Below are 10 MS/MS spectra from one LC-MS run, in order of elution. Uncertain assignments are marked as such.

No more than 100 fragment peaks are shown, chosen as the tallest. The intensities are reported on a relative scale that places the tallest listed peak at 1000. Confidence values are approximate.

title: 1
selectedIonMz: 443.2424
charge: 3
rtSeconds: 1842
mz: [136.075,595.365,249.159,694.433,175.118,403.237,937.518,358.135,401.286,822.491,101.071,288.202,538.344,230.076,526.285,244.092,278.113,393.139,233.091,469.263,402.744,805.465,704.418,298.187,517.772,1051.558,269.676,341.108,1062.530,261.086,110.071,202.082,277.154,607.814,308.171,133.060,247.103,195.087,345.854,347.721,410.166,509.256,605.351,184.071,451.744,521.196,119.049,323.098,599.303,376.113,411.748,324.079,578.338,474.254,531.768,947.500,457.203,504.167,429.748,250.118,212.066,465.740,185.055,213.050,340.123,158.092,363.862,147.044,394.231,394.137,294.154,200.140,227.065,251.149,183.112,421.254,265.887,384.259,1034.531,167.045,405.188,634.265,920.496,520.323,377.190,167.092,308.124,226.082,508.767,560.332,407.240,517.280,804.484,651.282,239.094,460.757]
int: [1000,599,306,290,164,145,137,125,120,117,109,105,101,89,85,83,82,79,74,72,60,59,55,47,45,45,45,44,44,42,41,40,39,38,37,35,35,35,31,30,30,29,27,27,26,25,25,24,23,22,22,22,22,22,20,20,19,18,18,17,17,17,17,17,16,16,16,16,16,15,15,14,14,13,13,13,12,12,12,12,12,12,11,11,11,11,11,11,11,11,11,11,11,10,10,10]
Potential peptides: {"IYNDQVGHLLR": "99%"}
Formula: C59H94N18O17 | Termini: one end was not made by the enzyme
Assigned peaks: 101.07 = imm. Q | 110.07 = imm. H | 136.08 = imm. Y | 158.09 = y1-NH3 | 167.09 = internal GH-CO | 175.12 = y1 | 195.09 = internal GH | 202.08 = internal ND-CO | 230.08 = internal ND | 244.09 = internal DQ | 249.16 = a2 | 250.12 = internal YN-CO | 251.15 = internal HL | 269.68 = y4^2 | 277.15 = b2 | 278.11 = internal YN | 288.20 = y2 | 294.15 = internal VGH | 298.19 = y5^2 | 308.17 = internal GHL | 347.72 = y6^2 | 358.14 = internal NDQ | 384.26 = y3-NH3 | 393.14 = internal YND | 401.29 = y3 | 403.24 = y7-NH3^2 | 407.24 = internal VGHL | 411.75 = y7^2 | 421.25 = internal GHLL | 457.20 = internal NDQV | 469.26 = y8^2 | 517.28 = y9-H2O^2 | 517.77 = y9-NH3^2 | 521.20 = internal YNDQ | 526.29 = y9^2 | 538.34 = y4 | 578.34 = y5-NH3 | 595.37 = y5 | 599.30 = y10-NH3^2 | 607.81 = y10^2 | 694.43 = y6 | 805.47 = y7-NH3 | 822.49 = y7 | 920.50 = y8-NH3 | 937.52 = y8 | 1034.53 = y9-NH3 | 1051.56 = y9

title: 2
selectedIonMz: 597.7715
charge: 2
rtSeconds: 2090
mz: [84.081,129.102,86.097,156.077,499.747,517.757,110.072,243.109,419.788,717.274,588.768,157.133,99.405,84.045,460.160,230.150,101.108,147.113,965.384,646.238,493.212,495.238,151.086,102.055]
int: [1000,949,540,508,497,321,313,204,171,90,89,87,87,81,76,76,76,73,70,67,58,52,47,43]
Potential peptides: {"KTFTAWCNSH": "99%"}
Formula: C53H75N15O15S | Termini: one end was not made by the enzyme
Assigned peaks: 84.08 = imm. K-NH3 | 101.11 = a1 | 110.07 = imm. H | 156.08 = y1 | 230.15 = b2 | 243.11 = y2 | 460.16 = y4 | 588.77 = prec-H2O^2 | 646.24 = y5 | 717.27 = y6 | 965.38 = y8

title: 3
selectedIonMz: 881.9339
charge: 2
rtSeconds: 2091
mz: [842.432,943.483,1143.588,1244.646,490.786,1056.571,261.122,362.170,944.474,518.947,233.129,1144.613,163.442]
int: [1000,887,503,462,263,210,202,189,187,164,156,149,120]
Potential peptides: {"GSNPYTSITPQEINNK": "90%"}
Formula: C75H119N21O28 | Termini: one end was not made by the enzyme
Assigned peaks: 233.13 = internal PY-CO | 261.12 = internal PY | 362.17 = internal PYT | 842.43 = y7 | 943.48 = y8 | 1056.57 = y9 | 1143.59 = y10 | 1244.65 = y11

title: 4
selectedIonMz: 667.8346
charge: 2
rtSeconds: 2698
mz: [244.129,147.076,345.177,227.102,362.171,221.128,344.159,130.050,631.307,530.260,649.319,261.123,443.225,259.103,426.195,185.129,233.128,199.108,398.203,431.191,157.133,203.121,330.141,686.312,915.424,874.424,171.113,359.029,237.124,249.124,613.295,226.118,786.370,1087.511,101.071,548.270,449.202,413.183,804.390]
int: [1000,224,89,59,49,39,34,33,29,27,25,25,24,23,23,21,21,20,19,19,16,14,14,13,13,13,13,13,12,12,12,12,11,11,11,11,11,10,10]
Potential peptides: {"LASGNPYTSVTPQ": "99%"}
Formula: C58H91N15O21 | Termini: one end was not made by the enzyme
Assigned peaks: 101.07 = imm. Q | 130.05 = y1-NH3 | 147.08 = y1 | 157.13 = a2 | 171.11 = internal TP-CO | 185.13 = b2 | 199.11 = internal TP | 226.12 = y2-H2O | 227.10 = y2-NH3 | 233.13 = internal PY-CO | 244.13 = y2 | 259.10 = internal SGN | 261.12 = internal PY | 330.14 = internal ASGN | 344.16 = internal PYT-H2O | 345.18 = y3 | 362.17 = internal PYT | 426.20 = b5-NH3 | 443.23 = b5 | 449.20 = internal PYTS | 548.27 = internal PYTSV | 649.32 = internal PYTSVT | 686.31 = b7-NH3 | 804.39 = b8 | 874.42 = y8-H2O

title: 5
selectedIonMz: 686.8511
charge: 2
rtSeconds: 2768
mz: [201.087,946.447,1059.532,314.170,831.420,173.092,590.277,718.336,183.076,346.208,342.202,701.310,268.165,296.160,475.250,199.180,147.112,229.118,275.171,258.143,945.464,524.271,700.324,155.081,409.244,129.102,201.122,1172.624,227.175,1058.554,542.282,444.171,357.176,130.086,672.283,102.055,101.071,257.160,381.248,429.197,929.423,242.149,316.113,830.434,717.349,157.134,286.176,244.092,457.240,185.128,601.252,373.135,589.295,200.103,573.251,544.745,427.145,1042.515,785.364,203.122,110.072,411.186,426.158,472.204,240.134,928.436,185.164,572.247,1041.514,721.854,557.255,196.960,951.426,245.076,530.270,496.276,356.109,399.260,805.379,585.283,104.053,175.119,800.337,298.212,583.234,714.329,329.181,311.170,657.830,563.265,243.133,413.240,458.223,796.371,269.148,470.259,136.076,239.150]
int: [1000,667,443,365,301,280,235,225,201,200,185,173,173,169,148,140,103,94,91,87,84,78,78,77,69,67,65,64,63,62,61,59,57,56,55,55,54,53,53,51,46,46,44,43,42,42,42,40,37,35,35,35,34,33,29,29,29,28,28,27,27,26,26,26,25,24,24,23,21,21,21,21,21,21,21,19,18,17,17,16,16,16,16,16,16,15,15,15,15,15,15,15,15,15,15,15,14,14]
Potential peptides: {"EAILDIQN[+0.9840]EAQK": "99%"}
Formula: C58H97N15O23
Assigned peaks: 101.07 = imm. Q | 102.06 = a1 | 129.10 = y1-H2O | 130.09 = y1-NH3 | 147.11 = y1 | 157.13 = internal AI-CO | 173.09 = a2 | 183.08 = b2-H2O | 185.13 = internal AI | 199.18 = internal IL-CO | 200.10 = internal AQ | 201.09 = b2 | 201.12 = internal LD-CO | 227.18 = internal IL | 229.12 = internal LD | 242.15 = internal IQ | 244.09 = internal QN[+0.9840] | 245.08 = internal N[+0.9840]E | 257.16 = y2-H2O | 258.14 = y2-NH3 | 275.17 = y2 | 286.18 = a3 | 296.16 = b3-H2O | 298.21 = internal AIL | 314.17 = b3 | 316.11 = internal N[+0.9840]EA | 329.18 = y3-NH3 | 342.20 = internal ILD | 346.21 = y3 | 357.18 = internal DIQ | 373.14 = internal QN[+0.9840]E | 409.24 = b4-H2O | 413.24 = internal AILD | 444.17 = internal QN[+0.9840]EA | 457.24 = y4-H2O | 458.22 = y4-NH3 | 470.26 = internal LDIQ | 472.20 = internal DIQN[+0.9840] | 475.25 = y4 | 524.27 = b5-H2O | 530.27 = y9^2 | 542.28 = b5 | 573.25 = y5-NH3 | 590.28 = y5 | 700.32 = y6-H2O | 701.31 = y6-NH3 | 718.34 = y6 | 831.42 = y7 | 928.44 = y8-H2O | 929.42 = y8-NH3 | 946.45 = y8 | 1041.51 = y9-H2O | 1059.53 = y9 | 1172.62 = y10

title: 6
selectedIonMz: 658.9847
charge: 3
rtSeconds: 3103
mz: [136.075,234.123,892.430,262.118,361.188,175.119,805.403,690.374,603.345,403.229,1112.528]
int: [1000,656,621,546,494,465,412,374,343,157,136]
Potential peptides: {"NFVISNTSGYSN[+0.9840]SSILDR": "99%"}
Formula: C84H131N23O32
Assigned peaks: 136.08 = imm. Y | 175.12 = y1 | 234.12 = a2 | 262.12 = b2 | 361.19 = b3 | 403.23 = y3 | 603.35 = y5 | 690.37 = y6 | 805.40 = y7 | 892.43 = y8 | 1112.53 = y10

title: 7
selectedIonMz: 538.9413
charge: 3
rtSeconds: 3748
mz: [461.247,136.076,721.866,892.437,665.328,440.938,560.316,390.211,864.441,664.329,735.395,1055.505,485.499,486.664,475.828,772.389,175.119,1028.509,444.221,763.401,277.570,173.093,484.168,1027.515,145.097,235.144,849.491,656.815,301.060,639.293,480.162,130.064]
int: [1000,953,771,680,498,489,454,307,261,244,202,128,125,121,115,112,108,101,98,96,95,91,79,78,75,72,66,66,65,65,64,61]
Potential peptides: {"ATLNELVEYVATNR + a sodium ion in place of a proton (+21.982 Da) (site open)": "90%"}
Assigned peaks: 136.08 = imm. Y | 145.10 = a2 | 173.09 = b2 | 175.12 = y1 | 390.21 = y3 | 444.22 = y4-NH3 | 461.25 = y4 | 560.32 = y5 | 656.82 = y11-NH3^2 | 664.33 = b6 | 665.33 = y11^2 | 721.87 = y12^2 | 763.40 = b7 | 772.39 = y13^2 | 864.44 = a8 | 892.44 = b8 | 1027.52 = a9 | 1055.51 = b9

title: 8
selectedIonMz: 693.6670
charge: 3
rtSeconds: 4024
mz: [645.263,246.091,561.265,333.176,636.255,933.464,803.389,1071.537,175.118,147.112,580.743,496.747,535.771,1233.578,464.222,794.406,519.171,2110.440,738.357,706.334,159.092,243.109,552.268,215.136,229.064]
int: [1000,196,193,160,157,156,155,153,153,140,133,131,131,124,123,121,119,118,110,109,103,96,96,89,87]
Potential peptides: {"MNQVEELYHNILEMGEK as its M+2 isotope": "99%"}
Formula: C89H141N23O30S2
Assigned peaks: 147.11 = y1 | 229.06 = b2-NH3 | 246.09 = b2 | 333.18 = y3 | 464.22 = y4 | 535.77 = y9^2 | 706.33 = y6 | 738.36 = y12^2 | 933.46 = y8 | 1233.58 = y10

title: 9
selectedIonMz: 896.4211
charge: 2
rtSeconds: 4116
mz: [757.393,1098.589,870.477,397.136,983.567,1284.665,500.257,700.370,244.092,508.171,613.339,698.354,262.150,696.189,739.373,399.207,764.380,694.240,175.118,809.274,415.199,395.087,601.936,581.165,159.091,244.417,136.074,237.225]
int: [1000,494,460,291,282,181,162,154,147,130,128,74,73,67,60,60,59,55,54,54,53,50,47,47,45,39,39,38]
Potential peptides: {"IC[+47.9847]DQWDLLGSLTHSR": "90%"}
Formula: C75H118N22O27S
Assigned peaks: 159.09 = imm. W | 175.12 = y1 | 244.09 = internal DQ | 262.15 = y2 | 395.09 = internal C[+47.9847]DQ | 399.21 = y3 | 415.20 = internal WDL | 500.26 = y4 | 508.17 = b4 | 581.17 = internal C[+47.9847]DQW | 613.34 = y5 | 694.24 = b5 | 698.35 = y12-NH3^2 | 700.37 = y6 | 757.39 = y7 | 764.38 = y13^2 | 809.27 = b6 | 870.48 = y8 | 983.57 = y9 | 1098.59 = y10 | 1284.67 = y11

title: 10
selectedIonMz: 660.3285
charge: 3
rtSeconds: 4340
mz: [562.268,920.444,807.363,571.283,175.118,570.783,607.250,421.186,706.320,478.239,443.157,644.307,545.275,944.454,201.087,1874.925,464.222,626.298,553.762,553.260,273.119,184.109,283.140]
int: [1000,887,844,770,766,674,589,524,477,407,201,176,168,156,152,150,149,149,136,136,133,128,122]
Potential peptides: {"QMAEIAVN[+0.9840]SILTVADMDR as its M+1 isotope": "55%", "QMAEIAVNSILTVADMDR as its M+2 isotope": "35%"}
A deamidated peptide is hard to tell from a heavier isotope of the unmodified one.
Assigned peaks for the leading candidate: 175.12 = y1 | 201.09 = internal AE | 273.12 = y2-NH3 | 421.19 = y3 | 443.16 = b4-NH3 | 607.25 = y5 | 626.30 = b6-H2O | 644.31 = b6 | 706.32 = y6 | 807.36 = y7 | 920.44 = y8

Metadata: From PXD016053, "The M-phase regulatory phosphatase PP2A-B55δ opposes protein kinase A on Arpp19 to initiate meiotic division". Taxonomy: Xenopus laevis. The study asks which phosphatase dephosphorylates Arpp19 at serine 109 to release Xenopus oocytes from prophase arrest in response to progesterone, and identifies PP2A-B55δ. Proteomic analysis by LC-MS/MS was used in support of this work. Protease used: trypsin. Mass spectrometer: Q Exactive Plus.